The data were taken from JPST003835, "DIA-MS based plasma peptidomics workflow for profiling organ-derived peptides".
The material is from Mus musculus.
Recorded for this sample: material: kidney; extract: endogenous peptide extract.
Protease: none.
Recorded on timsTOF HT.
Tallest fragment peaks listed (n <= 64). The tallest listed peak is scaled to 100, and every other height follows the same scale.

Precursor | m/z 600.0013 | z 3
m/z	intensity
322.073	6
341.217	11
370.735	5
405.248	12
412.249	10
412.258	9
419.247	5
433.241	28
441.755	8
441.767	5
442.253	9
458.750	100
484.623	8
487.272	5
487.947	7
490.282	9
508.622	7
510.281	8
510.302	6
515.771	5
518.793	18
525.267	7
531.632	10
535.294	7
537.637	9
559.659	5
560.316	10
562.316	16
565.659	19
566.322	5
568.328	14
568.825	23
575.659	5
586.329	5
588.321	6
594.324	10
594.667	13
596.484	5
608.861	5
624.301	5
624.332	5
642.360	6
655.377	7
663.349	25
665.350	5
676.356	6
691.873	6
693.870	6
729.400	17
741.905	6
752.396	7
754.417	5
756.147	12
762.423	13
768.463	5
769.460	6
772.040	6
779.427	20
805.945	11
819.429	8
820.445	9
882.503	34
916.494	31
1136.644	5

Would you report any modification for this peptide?
Yes. What should be reported: acetylation on the N-terminus.

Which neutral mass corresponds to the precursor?
1796.982 Da, calculated as (m/z − 1.00728) × 3.

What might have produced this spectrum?
[Acetyl]-AKVAKDLNPGVQKMSLG, 99%

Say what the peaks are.
y5 535.294; y6 663.349; y7 762.423; y9 916.494; y9²⁺ 458.750; y10²⁺ 515.771; y13²⁺ 693.870; y14²⁺ 729.400; y16³⁺ 562.316; b3 341.217; b4 412.258; b6 655.377; b7 768.463; b8 882.503; b8²⁺ 441.755; b9²⁺ 490.282; b10²⁺ 518.793; b11²⁺ 568.328; b8-NH3²⁺ 433.241; b10-NH3²⁺ 510.281; p-NH3³⁺ 594.324; internal VQKM 487.272; internal PGVQK 510.302; b8²⁺ isotope 442.253